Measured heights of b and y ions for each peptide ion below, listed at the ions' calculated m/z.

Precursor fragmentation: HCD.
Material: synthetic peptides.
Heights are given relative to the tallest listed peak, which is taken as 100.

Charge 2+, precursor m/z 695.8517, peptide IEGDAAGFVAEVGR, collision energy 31
834.447 = 100.0 = y8
1148.569 = 68.0 = y12
905.484 = 59.0 = y9
243.134 = 56.0 = b2
531.289 = 40.0 = y5
630.357 = 36.0 = y6
976.521 = 29.0 = y10
777.425 = 21.0 = y7
331.209 = 17.0 = y3
415.182 = 16.0 = b4
232.140 = 14.0 = y2
460.251 = 13.0 = y4
1277.612 = 12.0 = y13
300.155 = 11.0 = b3
1091.548 = 9.0 = y11
175.119 = 5.0 = y1
486.219 = 5.0 = b5
557.257 = 4.0 = b6
614.278 = 2.0 = b7
639.310 = 2.0 = y13^2+
761.346 = 2.0 = b8
860.415 = 1.0 = b9

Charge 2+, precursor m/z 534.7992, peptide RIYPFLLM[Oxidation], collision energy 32
166.053 = 100.0 = y1
790.461 = 74.0 = b6
903.545 = 42.0 = b7
677.377 = 39.0 = b5
279.137 = 33.0 = y2
433.256 = 17.0 = b3
636.343 = 4.0 = y5
270.192 = 3.0 = b2
265.658 = 2.0 = b4^2+
392.221 = 1.0 = y3

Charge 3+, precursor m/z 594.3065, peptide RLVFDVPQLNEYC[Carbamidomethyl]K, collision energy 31
631.356 = 100.0 = b5
730.425 = 63.0 = b6
526.247 = 49.0 = y8^2+
826.376 = 23.0 = y6
713.292 = 19.0 = y5
1051.488 = 16.0 = y8
307.143 = 10.0 = y2
954.435 = 9.0 = y7
955.536 = 9.0 = b8
470.207 = 8.0 = y3
369.261 = 6.0 = b3
147.113 = 4.0 = y1
599.249 = 4.0 = y4
516.329 = 3.0 = b4

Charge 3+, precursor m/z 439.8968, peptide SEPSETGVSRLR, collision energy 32
266.172 = 100.0 = y4^2+
551.304 = 100.0 = y10^2+
502.778 = 62.0 = y9^2+
459.262 = 52.0 = y8^2+
217.082 = 14.0 = b2
394.741 = 13.0 = y7^2+
288.203 = 9.0 = y2
315.706 = 8.0 = y5^2+
515.744 = 8.0 = b10^2+
175.119 = 6.0 = y1
344.217 = 4.0 = y6^2+
630.405 = 4.0 = y5
788.474 = 4.0 = y7
531.336 = 2.0 = y4
314.135 = 1.0 = b3
687.426 = 1.0 = y6
1004.548 = 1.0 = y9

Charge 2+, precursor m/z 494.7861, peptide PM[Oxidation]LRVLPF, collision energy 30
263.139 = 100.0 = y2
726.433 = 68.0 = b6
363.720 = 24.0 = b6^2+
166.086 = 17.0 = y1
412.247 = 15.0 = b7^2+
744.477 = 13.0 = y6
613.349 = 11.0 = b5
891.512 = 10.0 = y7
245.095 = 7.0 = b2
307.178 = 5.0 = b5^2+
257.644 = 3.0 = b4^2+
376.223 = 3.0 = y3
514.281 = 2.0 = b4
631.393 = 2.0 = y5

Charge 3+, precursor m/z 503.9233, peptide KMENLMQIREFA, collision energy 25
504.271 = 100.0 = y8^2+
616.312 = 32.0 = b5
763.410 = 25.0 = y6
635.351 = 14.0 = y5
637.323 = 9.0 = b10^2+
503.228 = 7.0 = b4
710.857 = 7.0 = b11^2+
522.267 = 6.0 = y4
747.353 = 6.0 = b6
374.180 = 2.0 = b6^2+
382.208 = 2.0 = y6^2+
447.729 = 2.0 = y7^2+
572.802 = 2.0 = b9^2+
875.411 = 2.0 = b7
894.450 = 2.0 = y7
237.123 = 1.0 = y2
308.660 = 1.0 = b5^2+
318.179 = 1.0 = y5^2+

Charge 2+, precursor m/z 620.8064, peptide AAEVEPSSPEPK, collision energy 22
741.378 = 100.0 = y7
870.420 = 43.0 = y8
500.235 = 39.0 = b5
371.193 = 37.0 = b4
272.124 = 35.0 = b3
969.489 = 21.0 = y9
143.081 = 15.0 = b2
549.769 = 12.0 = y10^2+
244.166 = 6.0 = y2
470.261 = 5.0 = y4
1098.531 = 5.0 = y10
585.288 = 3.0 = y11^2+
644.325 = 3.0 = y6
435.714 = 2.0 = y8^2+
485.248 = 2.0 = y9^2+
557.293 = 2.0 = y5
771.352 = 2.0 = b8
997.447 = 2.0 = b10

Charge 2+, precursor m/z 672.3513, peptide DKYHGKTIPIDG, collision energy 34
401.203 = 100.0 = y4
943.500 = 57.0 = b8
520.780 = 37.0 = b9^2+
544.251 = 33.0 = b4
244.129 = 27.0 = b2
407.193 = 20.0 = b3
472.253 = 16.0 = b8^2+
800.451 = 15.0 = y8
830.416 = 15.0 = b7
937.510 = 14.0 = y9
191.066 = 13.0 = y2
729.368 = 13.0 = b6
577.322 = 12.0 = b10^2+
614.838 = 12.0 = y11^2+
601.273 = 10.0 = b5
304.150 = 9.0 = y3
634.835 = 9.0 = b11^2+
1100.573 = 7.0 = y10
469.259 = 6.0 = y9^2+
550.790 = 6.0 = y10^2+
615.335 = 6.0 = y6
514.287 = 4.0 = y5

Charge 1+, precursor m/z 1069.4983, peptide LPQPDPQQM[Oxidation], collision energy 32
519.223 = 100.0 = y4
731.303 = 43.0 = y6
551.282 = 42.0 = b5
294.112 = 22.0 = y2
339.203 = 14.0 = b3
776.394 = 9.0 = b7
904.452 = 7.0 = b8
211.144 = 6.0 = b2
956.414 = 6.0 = y8
634.250 = 5.0 = y5
422.170 = 3.0 = y3
436.255 = 3.0 = b4
166.053 = 2.0 = y1
648.335 = 2.0 = b6
859.361 = 2.0 = y7

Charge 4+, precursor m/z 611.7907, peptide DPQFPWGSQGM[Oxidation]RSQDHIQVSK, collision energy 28
652.983 = 100.0 = y17^3+
702.006 = 31.0 = y18^3+
341.146 = 21.4 = b3
837.405 = 21.4 = y15^2+
488.214 = 17.9 = b4
930.445 = 10.7 = y16^2+
213.087 = 7.1 = b2
620.632 = 6.0 = y16^3+
147.113 = 4.8 = y1
558.606 = 4.8 = y15^3+
808.894 = 4.8 = y14^2+
978.971 = 4.8 = y17^2+
234.145 = 3.6 = y2
701.349 = 3.6 = y12^2+
711.415 = 3.6 = y6
765.378 = 3.6 = y13^2+
333.213 = 2.4 = y3
585.267 = 2.4 = b5
461.272 = 1.2 = y4